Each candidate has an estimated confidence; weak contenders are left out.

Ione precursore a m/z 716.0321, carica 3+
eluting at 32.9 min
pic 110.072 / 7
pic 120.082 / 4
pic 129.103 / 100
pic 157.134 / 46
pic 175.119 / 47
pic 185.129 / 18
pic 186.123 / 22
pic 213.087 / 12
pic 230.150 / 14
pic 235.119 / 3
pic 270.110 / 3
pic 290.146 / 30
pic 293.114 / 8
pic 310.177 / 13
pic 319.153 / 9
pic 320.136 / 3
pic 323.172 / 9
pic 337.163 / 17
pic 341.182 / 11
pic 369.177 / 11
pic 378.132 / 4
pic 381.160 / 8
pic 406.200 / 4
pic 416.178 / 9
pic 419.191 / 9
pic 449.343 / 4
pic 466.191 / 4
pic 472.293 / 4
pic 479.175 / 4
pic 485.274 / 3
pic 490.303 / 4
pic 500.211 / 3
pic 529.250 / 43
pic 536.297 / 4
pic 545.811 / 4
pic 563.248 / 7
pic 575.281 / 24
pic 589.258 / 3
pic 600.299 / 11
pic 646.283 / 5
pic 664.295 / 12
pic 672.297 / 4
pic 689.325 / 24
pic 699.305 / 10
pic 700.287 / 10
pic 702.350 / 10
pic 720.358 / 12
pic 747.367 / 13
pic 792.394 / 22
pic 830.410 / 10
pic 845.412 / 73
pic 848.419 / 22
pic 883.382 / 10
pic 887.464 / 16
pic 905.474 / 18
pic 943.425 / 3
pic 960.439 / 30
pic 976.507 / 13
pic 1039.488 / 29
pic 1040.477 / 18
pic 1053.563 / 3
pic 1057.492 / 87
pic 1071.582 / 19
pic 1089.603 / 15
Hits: {"ALGKDDFTKIPN(deam)GVNGVEDR": "99%"}
Mods: deamidation on N12
Source protein: Dihydropyrimidinase (DPYS, Q14117)
Taxon: Homo sapiens
Measured neutral mass: 2145.074 Da
Order not shown by the fragments: A1-L2, G3-D5, G13-V14, G16-V17
Annotated peaks: imm(F) at 120.082; a2 at 157.134; y1 at 175.119; b2 at 185.129; internal GK at 186.123; internal PN(deam) at 213.087; internal TK at 230.150; internal PN(deam)G at 270.110; y2 at 290.146; internal PN(deam)GV at 369.177; internal DDF at 378.132; internal GKDD at 416.178; y3 at 419.191; internal DDFT at 479.175; b5 at 485.274; internal FTKI at 490.303; y10++ at 529.250; b10-H2O++ at 536.297; y5 at 575.281; b6 at 600.299; y6-NH3 at 672.297; y6 at 689.325; b7 at 747.367; b8-H2O at 830.410; y8 at 845.412; b8 at 848.419; y9-NH3 at 943.425; y9 at 960.439; b9 at 976.507; y10-H2O at 1039.488; y10-NH3 at 1040.477; y10 at 1057.492; b10-H2O at 1071.582; b10 at 1089.603

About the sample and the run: Sample from Homo sapiens. The digesting enzyme was trypsin. Fragmented by HCD.